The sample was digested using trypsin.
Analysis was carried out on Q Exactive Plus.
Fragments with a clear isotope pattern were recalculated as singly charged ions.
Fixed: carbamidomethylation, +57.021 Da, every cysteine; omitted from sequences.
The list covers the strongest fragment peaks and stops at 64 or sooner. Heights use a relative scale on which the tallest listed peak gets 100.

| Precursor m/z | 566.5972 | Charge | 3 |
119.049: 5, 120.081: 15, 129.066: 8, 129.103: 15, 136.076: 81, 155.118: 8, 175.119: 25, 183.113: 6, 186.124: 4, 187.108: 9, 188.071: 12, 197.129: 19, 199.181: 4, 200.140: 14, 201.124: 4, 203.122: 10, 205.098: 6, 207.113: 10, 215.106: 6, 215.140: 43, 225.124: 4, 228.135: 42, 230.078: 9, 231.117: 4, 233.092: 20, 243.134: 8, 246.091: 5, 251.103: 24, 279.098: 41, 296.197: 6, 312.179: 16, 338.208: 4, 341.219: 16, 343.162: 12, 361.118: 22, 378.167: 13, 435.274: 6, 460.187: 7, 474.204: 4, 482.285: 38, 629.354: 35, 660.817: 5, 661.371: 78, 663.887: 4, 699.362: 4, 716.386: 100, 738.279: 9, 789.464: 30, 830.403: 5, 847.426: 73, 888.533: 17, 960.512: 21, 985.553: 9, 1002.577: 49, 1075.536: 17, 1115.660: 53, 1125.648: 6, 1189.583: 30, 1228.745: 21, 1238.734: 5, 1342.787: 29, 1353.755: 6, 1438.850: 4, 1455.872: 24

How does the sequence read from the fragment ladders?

The precursor m/z of 566.5972 at charge 3+ translates to a neutral mass of 1696.770 Da.

y series, C-terminal residue first, counted from water plus a proton (19.018):
y1 175.119: +156.101 = R
y2 312.179: +137.060 = H
y4 482.285: +170.106 = a gap (could be A + V, or G + L/I, in either order)
y5 629.354: +147.069 = F
y6 716.386: +87.032 = S
y7 847.426: +131.040 = M
y8 960.512: +113.086 = L/I
y9 1075.536: +115.024 = D
y10 1189.583: +114.047 = N
Remainder from the last y ion to MH+: 508.19 = an unread stretch

Stepping through the b ions from the N-terminus, beginning from a proton (1.007):
b2 279.098: +278.091 = a gap (could be D + Y, or F + M, or M + M(+15.99), in either order)
b3 378.167: +99.069 = V
b? 738.279: +360.112 = an unread stretch

Across the two ladders, b 378.167 to the complement of y 1189.583: 131.03 = M

Result: [gap 278.091]VMNDLMSF[gap 170.106]HR, incomplete where a mass is shown. Leu and Ile weigh the same, so both are written L.

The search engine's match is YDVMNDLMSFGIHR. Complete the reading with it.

YD weighs 278.090, for the gap of 278.091.
GI weighs 170.106, for the gap of 170.106.
The whole peptide comes to 1696.770 Da, against 1696.770 measured.

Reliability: 99%
Annotated peaks:
| m/z | ion |
|---|---|
| 716.386 | y6 |
| 136.076 | Y immonium |
| 847.426 | y7 |
| 279.098 | b2 |
| 482.285 | y4 |
| 629.354 | y5 |
| 1189.583 | y10 |
| 175.119 | y1 |
| 251.103 | a2 |
| 361.118 | internal MND |
| 960.512 | y8 |
| 1075.536 | y9 |
| 312.179 | y2 |
| 120.081 | F immonium |
| 378.167 | b3 |
| 343.162 | internal NDL |
| 203.122 | internal VM-CO |
| 738.279 | b6 |
| 230.078 | internal ND |
| 460.187 | internal DVMN |
| 205.098 | internal FG |
| 246.091 | internal MN |
| 660.817 | y11²⁺ |
| 830.403 | y7-NH3 |
| 474.204 | internal MNDL |
| 231.117 | internal VM |
| 699.362 | y6-NH3 |